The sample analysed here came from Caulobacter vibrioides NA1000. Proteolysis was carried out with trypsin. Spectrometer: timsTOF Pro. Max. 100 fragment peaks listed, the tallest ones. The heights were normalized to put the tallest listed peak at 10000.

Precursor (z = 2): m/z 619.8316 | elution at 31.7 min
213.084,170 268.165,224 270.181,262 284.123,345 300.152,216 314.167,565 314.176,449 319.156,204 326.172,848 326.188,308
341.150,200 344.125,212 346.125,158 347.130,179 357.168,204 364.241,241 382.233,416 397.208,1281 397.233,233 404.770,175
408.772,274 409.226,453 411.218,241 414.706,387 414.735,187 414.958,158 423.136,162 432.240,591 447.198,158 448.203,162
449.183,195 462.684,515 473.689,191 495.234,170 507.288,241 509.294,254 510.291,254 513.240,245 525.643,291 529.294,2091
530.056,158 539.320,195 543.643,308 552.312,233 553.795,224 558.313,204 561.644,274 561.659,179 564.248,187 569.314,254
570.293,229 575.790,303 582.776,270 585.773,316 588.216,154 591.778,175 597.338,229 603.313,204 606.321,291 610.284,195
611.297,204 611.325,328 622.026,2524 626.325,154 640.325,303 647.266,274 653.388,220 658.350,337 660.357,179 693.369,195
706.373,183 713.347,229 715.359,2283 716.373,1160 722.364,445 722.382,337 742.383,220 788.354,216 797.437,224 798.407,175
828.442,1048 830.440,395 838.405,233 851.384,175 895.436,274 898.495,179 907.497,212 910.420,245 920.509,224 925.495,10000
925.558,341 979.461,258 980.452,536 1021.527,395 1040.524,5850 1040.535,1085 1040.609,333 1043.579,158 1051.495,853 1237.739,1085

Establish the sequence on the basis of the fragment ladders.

Precursor record: m/z 619.8316 | charge 2+ | neutral mass 1237.649 Da.

Starting from water plus a proton (19.018), the y series reads from the C-terminus:
y? 319.156: +300.138 = maybe H + Y, or N + W; order not shown
y? 432.240: +113.084 = L/I
y? 529.294: +97.054 = P
y? 658.350: +129.056 = E
y? 715.359: +57.009 = G
y? 828.442: +113.083 = L/I
y? 925.495: +97.053 = P
y? 1040.524: +115.029 = perhaps D
Final y -> MH+: 198.13 = perhaps V + V

The b series is read from the N-terminus and starts from a proton (1.007):
b? 314.167: +313.160 = a gap of unknown composition
b? 411.218: +97.051 = P
b? 920.509: +509.291 = a gap of unknown composition
Whole peptide (MH+, less water) minus the last b ion: 300.14 = maybe H + Y, or N + W; order not shown

These singly charged ions give only part of the sequence: <198.13><115.029>PLGEPL<300.138>. L is written for L/I.

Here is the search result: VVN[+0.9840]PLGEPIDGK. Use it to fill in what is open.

- VV: calculated 198.137, observed 198.13
- N[+0.9840]: calculated 115.027, observed 115.029
- DGK: calculated 300.143, observed 300.138
Calculated mass 1237.655 Da; observed 1237.649 Da.

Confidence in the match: 99%
Identified fragments: 213.084 is internal N[+0.9840]P, 268.165 is internal PLG, 284.123 is internal GEP, 300.152 is internal LGE, 314.167 is b3, 319.156 is y3, 397.208 is internal PLGE, 411.218 is b4, 432.240 is y4, 507.288 is b5-NH3, 529.294 is y5, 570.293 is y11^2+, 611.325 is p-NH3^2+, 640.325 is y6-H2O, 658.350 is y6, 715.359 is y7, 828.442 is y8, 907.497 is y9-H2O, 920.509 is b9, 925.495 is y9, 1040.524 is y10